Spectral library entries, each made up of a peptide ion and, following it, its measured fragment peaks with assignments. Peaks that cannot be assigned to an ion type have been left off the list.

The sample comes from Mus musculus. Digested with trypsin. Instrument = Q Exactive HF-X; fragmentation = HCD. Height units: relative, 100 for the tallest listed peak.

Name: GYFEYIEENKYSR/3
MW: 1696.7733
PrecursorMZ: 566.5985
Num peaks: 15
120.081 99 immonium F
136.076 100 immonium Y
175.119 25 y1+
193.097 93 a2+
425.215 14 y3+
440.181 12 int(YFE)
519.763 13 y8++
601.295 21 y9++
665.815 10 y10++
667.352 12 y5+
739.352 11 y11++
796.394 19 y6+
925.437 43 y7+
1038.520 17 y8+
1201.587 11 y9+
Confidence: firm, 99%